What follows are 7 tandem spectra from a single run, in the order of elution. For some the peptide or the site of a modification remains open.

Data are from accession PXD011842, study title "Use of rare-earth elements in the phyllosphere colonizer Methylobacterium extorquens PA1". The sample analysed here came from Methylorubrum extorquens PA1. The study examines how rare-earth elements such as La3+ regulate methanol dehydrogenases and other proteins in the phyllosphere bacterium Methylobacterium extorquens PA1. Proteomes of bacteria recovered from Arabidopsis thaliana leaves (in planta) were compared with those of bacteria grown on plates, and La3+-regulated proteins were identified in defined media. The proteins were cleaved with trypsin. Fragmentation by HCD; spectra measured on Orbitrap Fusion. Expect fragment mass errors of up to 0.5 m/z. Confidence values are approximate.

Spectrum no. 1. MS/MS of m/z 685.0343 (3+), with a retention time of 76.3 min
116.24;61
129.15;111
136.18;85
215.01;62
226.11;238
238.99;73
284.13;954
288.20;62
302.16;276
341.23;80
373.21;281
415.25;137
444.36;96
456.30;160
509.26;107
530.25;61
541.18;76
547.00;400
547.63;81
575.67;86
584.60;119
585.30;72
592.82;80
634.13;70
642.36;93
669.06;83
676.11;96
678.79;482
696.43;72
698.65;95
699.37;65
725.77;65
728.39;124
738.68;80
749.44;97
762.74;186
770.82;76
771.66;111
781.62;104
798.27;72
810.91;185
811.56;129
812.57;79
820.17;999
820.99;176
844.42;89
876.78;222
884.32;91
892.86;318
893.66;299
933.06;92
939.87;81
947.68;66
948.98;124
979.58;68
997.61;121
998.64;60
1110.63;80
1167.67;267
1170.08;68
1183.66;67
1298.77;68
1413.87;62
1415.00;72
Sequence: STILPQFVGITFGVHN(+0.98)GHK (fairly confident)
Explained intensity: 54%
Cleavages seen: 13 of 18
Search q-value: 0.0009
Order taken from the database: S1-T2, T11-F12, G13-H15, H18-K19
Marked peaks:
116.24;61 [n/a]
129.15;111 [y1-H2O]
136.18;85 [n/a]
215.01;62 [n/a]
226.11;238 [n/a]
238.99;73 [n/a]
284.13;954 [y2]
288.20;62 [n/a]
302.16;276 [b3]
341.23;80 [y3]
373.21;281 [n/a]
415.25;137 [b4]
444.36;96 [n/a]
456.30;160 [y4]
509.26;107 [n/a]
530.25;61 [n/a]
541.18;76 [n/a]
547.00;400 [y15 3+ or y10-H2O 2+]
547.63;81 [n/a]
575.67;86 [n/a]
584.60;119 [y11 2+]
585.30;72 [n/a]
592.82;80 [n/a]
634.13;70 [y12 2+]
642.36;93 [n/a]
669.06;83 [n/a]
676.11;96 [n/a]
678.79;482 [prec-H2O 3+]
696.43;72 [n/a]
698.65;95 [n/a]
699.37;65 [n/a]
725.77;65 [n/a]
728.39;124 [n/a]
738.68;80 [n/a]
749.44;97 [y7]
762.74;186 [n/a]
770.82;76 [n/a]
771.66;111 [y14 2+]
781.62;104 [n/a]
798.27;72 [n/a]
810.91;185 [y15-H2O 2+]
811.56;129 [n/a]
812.57;79 [n/a]
820.17;999 [y15 2+]
820.99;176 [n/a]
844.42;89 [n/a]
876.78;222 [y16 2+ or b17-H2O 2+]
884.32;91 [n/a]
892.86;318 [n/a]
893.66;299 [n/a]
933.06;92 [y17 2+]
939.87;81 [n/a]
947.68;66 [n/a]
948.98;124 [n/a]
979.58;68 [y9-H2O]
997.61;121 [y9]
998.64;60 [y9 13C]
1110.63;80 [y10]
1167.67;267 [y11]
1170.08;68 [n/a]
1183.66;67 [n/a]
1298.77;68 [n/a]
1413.87;62 [y13]
1415.00;72 [n/a]

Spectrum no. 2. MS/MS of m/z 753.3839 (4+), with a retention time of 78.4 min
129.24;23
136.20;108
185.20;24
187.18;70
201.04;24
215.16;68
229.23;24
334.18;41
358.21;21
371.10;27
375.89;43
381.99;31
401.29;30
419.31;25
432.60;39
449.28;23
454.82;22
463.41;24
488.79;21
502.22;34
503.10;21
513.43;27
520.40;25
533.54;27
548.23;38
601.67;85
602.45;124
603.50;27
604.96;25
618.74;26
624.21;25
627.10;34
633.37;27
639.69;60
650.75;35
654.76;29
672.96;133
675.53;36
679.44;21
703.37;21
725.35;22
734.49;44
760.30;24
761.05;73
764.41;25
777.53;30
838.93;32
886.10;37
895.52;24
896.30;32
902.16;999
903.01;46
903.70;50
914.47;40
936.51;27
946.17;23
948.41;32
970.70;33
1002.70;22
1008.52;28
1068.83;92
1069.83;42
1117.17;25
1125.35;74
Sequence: LTN(+0.98)GFEVIGYIPGEGHNLQEHSVVMIR (leaning)
Marked peaks:
129.24;23 [n/a]
136.20;108 [Y immonium]
185.20;24 [n/a]
187.18;70 [a2]
201.04;24 [n/a]
215.16;68 [b2]
229.23;24 [n/a]
334.18;41 [n/a]
358.21;21 [n/a]
371.10;27 [n/a]
375.89;43 [n/a]
381.99;31 [n/a]
401.29;30 [n/a]
419.31;25 [y3]
432.60;39 [n/a]
449.28;23 [n/a]
454.82;22 [n/a]
463.41;24 [n/a]
488.79;21 [n/a]
502.22;34 [n/a]
503.10;21 [n/a]
513.43;27 [n/a]
520.40;25 [n/a]
533.54;27 [n/a]
548.23;38 [n/a]
601.67;85 [y16 3+]
602.45;124 [n/a]
603.50;27 [n/a]
604.96;25 [n/a]
618.74;26 [n/a]
624.21;25 [n/a]
627.10;34 [n/a]
633.37;27 [n/a]
639.69;60 [n/a]
650.75;35 [n/a]
654.76;29 [n/a]
672.96;133 [b13-H2O 2+]
675.53;36 [n/a]
679.44;21 [n/a]
703.37;21 [n/a]
725.35;22 [n/a]
734.49;44 [n/a]
760.30;24 [n/a]
761.05;73 [n/a]
764.41;25 [n/a]
777.53;30 [n/a]
838.93;32 [n/a]
886.10;37 [n/a]
895.52;24 [n/a]
896.30;32 [n/a]
902.16;999 [y16 2+]
903.01;46 [n/a]
903.70;50 [n/a]
914.47;40 [b9-H2O]
936.51;27 [n/a]
946.17;23 [n/a]
948.41;32 [n/a]
970.70;33 [n/a]
1002.70;22 [n/a]
1008.52;28 [n/a]
1068.83;92 [y19 2+]
1069.83;42 [n/a]
1117.17;25 [n/a]
1125.35;74 [n/a]

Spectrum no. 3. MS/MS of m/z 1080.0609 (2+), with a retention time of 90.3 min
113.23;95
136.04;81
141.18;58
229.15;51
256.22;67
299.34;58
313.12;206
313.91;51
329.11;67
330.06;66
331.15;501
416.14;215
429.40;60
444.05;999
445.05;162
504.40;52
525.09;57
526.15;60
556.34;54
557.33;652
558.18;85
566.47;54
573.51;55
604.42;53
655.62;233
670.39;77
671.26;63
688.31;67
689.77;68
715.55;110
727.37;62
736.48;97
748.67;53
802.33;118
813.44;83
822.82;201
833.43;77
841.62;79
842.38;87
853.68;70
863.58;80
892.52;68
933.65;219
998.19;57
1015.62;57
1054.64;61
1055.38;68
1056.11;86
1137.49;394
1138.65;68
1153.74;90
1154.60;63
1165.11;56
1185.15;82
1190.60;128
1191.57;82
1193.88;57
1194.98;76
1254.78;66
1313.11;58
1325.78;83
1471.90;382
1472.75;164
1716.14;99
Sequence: (+43.01)-ATDILMPALSPTMEEGKLAK (doubtful)
Marked peaks:
113.23;95 [n/a]
136.04;81 [n/a]
141.18;58 [n/a]
229.15;51 [n/a]
256.22;67 [n/a]
299.34;58 [n/a]
313.12;206 [b3-H2O]
313.91;51 [n/a]
329.11;67 [n/a]
330.06;66 [n/a]
331.15;501 [b3 or y3]
416.14;215 [a4]
429.40;60 [n/a]
444.05;999 [b4]
445.05;162 [b4 13C]
504.40;52 [n/a]
525.09;57 [n/a]
526.15;60 [n/a]
556.34;54 [n/a]
557.33;652 [b5]
558.18;85 [b5 13C]
566.47;54 [n/a]
573.51;55 [n/a]
604.42;53 [n/a]
655.62;233 [n/a]
670.39;77 [b6-H2O]
671.26;63 [n/a]
688.31;67 [b6]
689.77;68 [n/a]
715.55;110 [n/a]
727.37;62 [y14-H2O 2+]
736.48;97 [y14 2+]
748.67;53 [n/a]
802.33;118 [y15 2+]
813.44;83 [n/a]
822.82;201 [n/a]
833.43;77 [n/a]
841.62;79 [n/a]
842.38;87 [n/a]
853.68;70 [n/a]
863.58;80 [n/a]
892.52;68 [n/a]
933.65;219 [n/a]
998.19;57 [n/a]
1015.62;57 [n/a]
1054.64;61 [n/a]
1055.38;68 [n/a]
1056.11;86 [n/a]
1137.49;394 [n/a]
1138.65;68 [n/a]
1153.74;90 [b11]
1154.60;63 [b11 13C]
1165.11;56 [n/a]
1185.15;82 [n/a]
1190.60;128 [y11]
1191.57;82 [y11 13C]
1193.88;57 [n/a]
1194.98;76 [n/a]
1254.78;66 [b12]
1313.11;58 [n/a]
1325.78;83 [n/a]
1471.90;382 [y14]
1472.75;164 [y14 13C]
1716.14;99 [y16]

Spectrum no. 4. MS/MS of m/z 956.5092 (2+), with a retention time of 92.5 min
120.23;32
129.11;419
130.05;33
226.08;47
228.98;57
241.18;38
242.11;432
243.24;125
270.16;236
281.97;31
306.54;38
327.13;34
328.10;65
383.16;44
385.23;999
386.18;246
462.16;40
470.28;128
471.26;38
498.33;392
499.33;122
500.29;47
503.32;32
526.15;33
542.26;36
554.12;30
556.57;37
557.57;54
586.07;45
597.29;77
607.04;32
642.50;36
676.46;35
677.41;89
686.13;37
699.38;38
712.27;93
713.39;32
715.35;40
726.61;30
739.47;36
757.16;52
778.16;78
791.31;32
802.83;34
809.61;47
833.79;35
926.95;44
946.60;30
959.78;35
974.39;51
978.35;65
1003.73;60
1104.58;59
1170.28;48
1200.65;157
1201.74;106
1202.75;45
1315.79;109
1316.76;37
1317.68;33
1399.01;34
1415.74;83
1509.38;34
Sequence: (+57.02)-VLDIVDPTPQTVDALMK (leaning)
Marked peaks:
120.23;32 [n/a]
129.11;419 [a1]
130.05;33 [n/a]
226.08;47 [n/a]
228.98;57 [n/a]
241.18;38 [n/a]
242.11;432 [a2]
243.24;125 [n/a]
270.16;236 [b2]
281.97;31 [n/a]
306.54;38 [n/a]
327.13;34 [n/a]
328.10;65 [n/a]
383.16;44 [n/a]
385.23;999 [b3]
386.18;246 [b3 13C]
462.16;40 [y4]
470.28;128 [a4]
471.26;38 [n/a]
498.33;392 [b4]
499.33;122 [b4 13C]
500.29;47 [n/a]
503.32;32 [n/a]
526.15;33 [n/a]
542.26;36 [n/a]
554.12;30 [n/a]
556.57;37 [n/a]
557.57;54 [n/a]
586.07;45 [n/a]
597.29;77 [b5]
607.04;32 [n/a]
642.50;36 [n/a]
676.46;35 [y6]
677.41;89 [n/a]
686.13;37 [n/a]
699.38;38 [n/a]
712.27;93 [b6]
713.39;32 [b6 13C]
715.35;40 [n/a]
726.61;30 [n/a]
739.47;36 [n/a]
757.16;52 [n/a]
778.16;78 [n/a]
791.31;32 [n/a]
802.83;34 [n/a]
809.61;47 [n/a]
833.79;35 [n/a]
926.95;44 [n/a]
946.60;30 [n/a]
959.78;35 [n/a]
974.39;51 [n/a]
978.35;65 [n/a]
1003.73;60 [n/a]
1104.58;59 [n/a]
1170.28;48 [n/a]
1200.65;157 [y11]
1201.74;106 [y11 13C]
1202.75;45 [n/a]
1315.79;109 [y12]
1316.76;37 [y12 13C]
1317.68;33 [n/a]
1399.01;34 [n/a]
1415.74;83 [n/a]
1509.38;34 [n/a]

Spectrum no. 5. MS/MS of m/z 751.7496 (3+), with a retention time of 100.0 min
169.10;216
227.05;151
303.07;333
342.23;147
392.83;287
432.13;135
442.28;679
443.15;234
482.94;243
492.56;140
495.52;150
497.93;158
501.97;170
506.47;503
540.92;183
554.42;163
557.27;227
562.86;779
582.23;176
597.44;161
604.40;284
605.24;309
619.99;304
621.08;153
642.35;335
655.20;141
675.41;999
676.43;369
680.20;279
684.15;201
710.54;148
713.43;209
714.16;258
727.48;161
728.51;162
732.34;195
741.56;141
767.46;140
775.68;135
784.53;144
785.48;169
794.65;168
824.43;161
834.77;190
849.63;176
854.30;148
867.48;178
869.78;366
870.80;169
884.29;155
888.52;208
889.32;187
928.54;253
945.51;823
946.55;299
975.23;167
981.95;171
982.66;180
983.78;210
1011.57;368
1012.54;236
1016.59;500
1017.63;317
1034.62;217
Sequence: (+43.01)-VKQLSNAVQIIAGNVATAEGAR (tentative) or VK(+43.01)QLSNAVQIIAGNVATAEGAR (doubtful)
Marked peaks for the leading candidate:
169.10;216 [n/a]
227.05;151 [n/a]
303.07;333 [y3 or y6 2+]
342.23;147 [n/a]
392.83;287 [b7 2+]
432.13;135 [y4]
442.28;679 [b8 2+]
443.15;234 [n/a]
482.94;243 [n/a]
492.56;140 [n/a]
495.52;150 [n/a]
497.93;158 [n/a]
501.97;170 [n/a]
506.47;503 [b9 2+]
540.92;183 [n/a]
554.42;163 [n/a]
557.27;227 [n/a]
562.86;779 [b10 2+]
582.23;176 [n/a]
597.44;161 [n/a]
604.40;284 [y6]
605.24;309 [n/a]
619.99;304 [n/a]
621.08;153 [n/a]
642.35;335 [n/a]
655.20;141 [b12 2+]
675.41;999 [y7]
676.43;369 [y7 13C]
680.20;279 [n/a]
684.15;201 [n/a]
710.54;148 [n/a]
713.43;209 [b6]
714.16;258 [n/a]
727.48;161 [n/a]
728.51;162 [n/a]
732.34;195 [n/a]
741.56;141 [n/a]
767.46;140 [b7-NH3]
775.68;135 [n/a]
784.53;144 [b7]
785.48;169 [n/a]
794.65;168 [n/a]
824.43;161 [n/a]
834.77;190 [n/a]
849.63;176 [n/a]
854.30;148 [n/a]
867.48;178 [n/a]
869.78;366 [n/a]
870.80;169 [n/a]
884.29;155 [n/a]
888.52;208 [y9]
889.32;187 [n/a]
928.54;253 [n/a]
945.51;823 [y10]
946.55;299 [y10 13C]
975.23;167 [n/a]
981.95;171 [n/a]
982.66;180 [n/a]
983.78;210 [n/a]
1011.57;368 [b9]
1012.54;236 [b9 13C]
1016.59;500 [y11]
1017.63;317 [y11 13C]
1034.62;217 [n/a]

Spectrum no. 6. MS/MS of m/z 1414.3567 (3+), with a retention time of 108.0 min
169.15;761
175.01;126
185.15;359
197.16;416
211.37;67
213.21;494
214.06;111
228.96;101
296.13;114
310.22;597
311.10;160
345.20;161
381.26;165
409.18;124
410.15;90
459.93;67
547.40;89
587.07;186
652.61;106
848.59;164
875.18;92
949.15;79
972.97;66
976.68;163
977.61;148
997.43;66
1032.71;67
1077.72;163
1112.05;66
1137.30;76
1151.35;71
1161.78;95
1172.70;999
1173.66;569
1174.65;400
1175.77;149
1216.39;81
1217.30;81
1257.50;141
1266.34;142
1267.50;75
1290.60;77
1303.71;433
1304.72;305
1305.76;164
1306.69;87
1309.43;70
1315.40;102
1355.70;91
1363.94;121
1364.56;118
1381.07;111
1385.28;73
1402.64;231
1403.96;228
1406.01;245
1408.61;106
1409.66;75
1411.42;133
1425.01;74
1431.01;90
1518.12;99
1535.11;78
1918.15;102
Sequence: VLPVPMMNIVN(+0.98)GGAHADNPIDFQEFMVMPVGATSLSDAVR (leaning) or VLPVPMMNIVNGGAHADN(+0.98)PIDFQEFMVMPVGATSLSDAVR (doubtful)
Marked peaks for the leading candidate:
169.15;761 [n/a]
175.01;126 [y1]
185.15;359 [a2]
197.16;416 [n/a]
211.37;67 [n/a]
213.21;494 [b2]
214.06;111 [n/a]
228.96;101 [n/a]
296.13;114 [n/a]
310.22;597 [b3]
311.10;160 [n/a]
345.20;161 [y3]
381.26;165 [a4]
409.18;124 [b4]
410.15;90 [n/a]
459.93;67 [n/a]
547.40;89 [y5]
587.07;186 [y12 2+]
652.61;106 [y13 2+]
848.59;164 [y8]
875.18;92 [n/a]
949.15;79 [n/a]
972.97;66 [n/a]
976.68;163 [y10]
977.61;148 [n/a]
997.43;66 [n/a]
1032.71;67 [n/a]
1077.72;163 [b10-NH3]
1112.05;66 [n/a]
1137.30;76 [n/a]
1151.35;71 [n/a]
1161.78;95 [n/a]
1172.70;999 [y12]
1173.66;569 [y12 13C]
1174.65;400 [n/a]
1175.77;149 [n/a]
1216.39;81 [b23 2+]
1217.30;81 [n/a]
1257.50;141 [n/a]
1266.34;142 [n/a]
1267.50;75 [n/a]
1290.60;77 [n/a]
1303.71;433 [y13]
1304.72;305 [y13 13C]
1305.76;164 [n/a]
1306.69;87 [n/a]
1309.43;70 [n/a]
1315.40;102 [n/a]
1355.70;91 [y25 2+]
1363.94;121 [n/a]
1364.56;118 [n/a]
1381.07;111 [n/a]
1385.28;73 [n/a]
1402.64;231 [y14]
1403.96;228 [n/a]
1406.01;245 [n/a]
1408.61;106 [prec-H2O 3+]
1409.66;75 [n/a]
1411.42;133 [b26-H2O 2+]
1425.01;74 [n/a]
1431.01;90 [n/a]
1518.12;99 [n/a]
1535.11;78 [b28 2+]
1918.15;102 [n/a]

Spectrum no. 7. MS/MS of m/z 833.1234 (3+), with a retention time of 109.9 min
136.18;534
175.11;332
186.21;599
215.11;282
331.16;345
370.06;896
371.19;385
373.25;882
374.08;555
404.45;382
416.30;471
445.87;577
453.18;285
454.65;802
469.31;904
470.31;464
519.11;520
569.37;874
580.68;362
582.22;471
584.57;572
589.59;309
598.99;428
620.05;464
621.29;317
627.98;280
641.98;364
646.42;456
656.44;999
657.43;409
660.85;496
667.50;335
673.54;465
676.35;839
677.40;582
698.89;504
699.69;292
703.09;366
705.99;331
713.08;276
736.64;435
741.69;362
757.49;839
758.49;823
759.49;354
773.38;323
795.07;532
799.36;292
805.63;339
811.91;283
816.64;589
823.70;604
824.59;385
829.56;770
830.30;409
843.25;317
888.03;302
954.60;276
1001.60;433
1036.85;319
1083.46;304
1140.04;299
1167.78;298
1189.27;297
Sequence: (+43.01)-LGKPVVVATQMLESMITSPVPTR (tentative) or LGK(+43.01)PVVVATQMLESMITSPVPTR (doubtful)
Marked peaks for the leading candidate:
136.18;534 [n/a]
175.11;332 [y1]
186.21;599 [a2]
215.11;282 [n/a]
331.16;345 [n/a]
370.06;896 [n/a]
371.19;385 [n/a]
373.25;882 [y3]
374.08;555 [n/a]
404.45;382 [b8 2+]
416.30;471 [n/a]
445.87;577 [n/a]
453.18;285 [n/a]
454.65;802 [n/a]
469.31;904 [n/a]
470.31;464 [n/a]
519.11;520 [b10 2+]
569.37;874 [y5]
580.68;362 [n/a]
582.22;471 [n/a]
584.57;572 [b11 2+]
589.59;309 [n/a]
598.99;428 [n/a]
620.05;464 [n/a]
621.29;317 [n/a]
627.98;280 [n/a]
641.98;364 [n/a]
646.42;456 [n/a]
656.44;999 [y6]
657.43;409 [y6 13C]
660.85;496 [n/a]
667.50;335 [n/a]
673.54;465 [n/a]
676.35;839 [n/a]
677.40;582 [n/a]
698.89;504 [n/a]
699.69;292 [n/a]
703.09;366 [n/a]
705.99;331 [n/a]
713.08;276 [n/a]
736.64;435 [b7]
741.69;362 [n/a]
757.49;839 [y7]
758.49;823 [n/a]
759.49;354 [n/a]
773.38;323 [n/a]
795.07;532 [n/a]
799.36;292 [n/a]
805.63;339 [n/a]
811.91;283 [n/a]
816.64;589 [n/a]
823.70;604 [n/a]
824.59;385 [n/a]
829.56;770 [n/a]
830.30;409 [n/a]
843.25;317 [n/a]
888.03;302 [n/a]
954.60;276 [n/a]
1001.60;433 [y9]
1036.85;319 [b10]
1083.46;304 [n/a]
1140.04;299 [n/a]
1167.78;298 [b11]
1189.27;297 [n/a]